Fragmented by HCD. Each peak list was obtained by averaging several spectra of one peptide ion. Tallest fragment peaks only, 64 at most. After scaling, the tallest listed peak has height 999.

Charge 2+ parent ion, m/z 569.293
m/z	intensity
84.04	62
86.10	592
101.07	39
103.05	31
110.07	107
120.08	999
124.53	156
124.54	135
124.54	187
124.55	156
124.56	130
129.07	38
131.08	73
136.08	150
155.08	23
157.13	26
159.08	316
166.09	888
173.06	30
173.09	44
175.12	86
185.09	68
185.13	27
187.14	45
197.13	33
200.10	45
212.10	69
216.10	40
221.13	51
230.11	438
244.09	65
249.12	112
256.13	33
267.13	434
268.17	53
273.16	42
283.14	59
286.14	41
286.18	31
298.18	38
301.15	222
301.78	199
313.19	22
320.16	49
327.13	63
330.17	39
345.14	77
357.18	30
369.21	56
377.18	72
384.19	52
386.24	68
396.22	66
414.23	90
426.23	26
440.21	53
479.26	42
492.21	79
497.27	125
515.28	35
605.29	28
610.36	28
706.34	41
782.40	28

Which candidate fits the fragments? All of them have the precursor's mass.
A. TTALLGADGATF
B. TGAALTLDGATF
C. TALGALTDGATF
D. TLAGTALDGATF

B fits best. Matching b and y ions: 2 for A, 7 for B, 5 for C and 4 for D.

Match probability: 99%
Peak identities:
120.08  F immonium
166.09  y1
86.10  L/I immonium
230.11  b3
267.13  y2
159.08  b2
301.15  b4
497.27  b6-H2O
249.12  y2-H2O
414.23  b5
492.21  y5-H2O
345.14  internal DGAT
131.08  a2
377.18  y4-H2O
212.10  b3-H2O
386.24  a5
396.22  b5-H2O
244.09  internal DGA
283.14  b4-H2O
268.17  internal ALT-H2O
320.16  y3-H2O
200.10  internal GAA
173.09  internal AT
273.16  a4
286.14  internal LDG
706.34  y7-H2O
101.07  internal GA-CO
330.17  internal TLD
129.07  internal GA
515.28  b6
286.18  internal ALT
173.06  internal DG
357.18  internal LDGA
782.40  b9-H2O
610.36  b7-H2O
605.29  y6-H2O
185.13  internal AL
157.13  internal AL-CO
155.08  internal AT-H2O
313.19  internal GAAL